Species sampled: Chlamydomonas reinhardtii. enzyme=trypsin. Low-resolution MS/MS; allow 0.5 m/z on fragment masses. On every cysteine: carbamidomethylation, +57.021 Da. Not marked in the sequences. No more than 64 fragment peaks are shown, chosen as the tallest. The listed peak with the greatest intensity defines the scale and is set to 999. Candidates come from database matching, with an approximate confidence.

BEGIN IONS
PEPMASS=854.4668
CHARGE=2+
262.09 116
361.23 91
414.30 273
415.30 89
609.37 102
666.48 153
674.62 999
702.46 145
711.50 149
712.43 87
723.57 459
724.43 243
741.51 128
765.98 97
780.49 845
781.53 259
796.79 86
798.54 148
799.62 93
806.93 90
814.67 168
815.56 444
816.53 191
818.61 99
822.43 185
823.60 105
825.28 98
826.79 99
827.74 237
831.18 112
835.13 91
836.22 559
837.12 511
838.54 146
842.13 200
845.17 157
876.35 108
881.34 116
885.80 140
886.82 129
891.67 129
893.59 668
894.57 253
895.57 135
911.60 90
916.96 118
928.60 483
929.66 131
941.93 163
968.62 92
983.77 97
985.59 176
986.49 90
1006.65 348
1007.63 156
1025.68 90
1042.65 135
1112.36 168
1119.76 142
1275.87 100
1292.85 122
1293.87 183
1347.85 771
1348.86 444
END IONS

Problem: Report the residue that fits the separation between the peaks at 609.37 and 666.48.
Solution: The residue mass of glycine (G) is 57.02, which matches the gap of 57.11.

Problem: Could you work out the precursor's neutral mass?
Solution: (m/z − 1.00728) × 2 = 1706.919 Da.

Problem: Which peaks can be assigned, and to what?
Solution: 609.37 (y5+) | 666.48 (y6+) | 723.57 (y7+) | 780.49 (y8+) | 893.59 (y9+) | 1006.65 (y10+) | 1119.76 (y11+) | 1347.85 (y13+) | 674.62 (y13++) | 262.09 (b2+) | 361.23 (b3+) | 702.46 (b6+) | 815.56 (b7+) | 928.60 (b8+) | 985.59 (b9+) | 1042.65 (b10+) | 798.54 (b7-NH3+) | 911.60 (b8-NH3+) | 968.62 (b9-NH3+) | 1025.68 (b10-NH3+) | 724.43 (y7+ isotope) | 781.53 (y8+ isotope) | 799.62 (b7-NH3+ isotope) | 816.53 (b7+ isotope) | 894.57 (y9+ isotope) | 929.66 (b8+ isotope) | 986.49 (b9+ isotope) | 1007.63 (y10+ isotope) | 1348.86 (y13+ isotope)

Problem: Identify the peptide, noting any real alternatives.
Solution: FNVPMLILGGGGYTLR - very strong

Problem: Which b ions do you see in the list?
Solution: b2, b3, b6, b7, b8, b9 and b10.

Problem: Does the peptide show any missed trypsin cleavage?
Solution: Zero.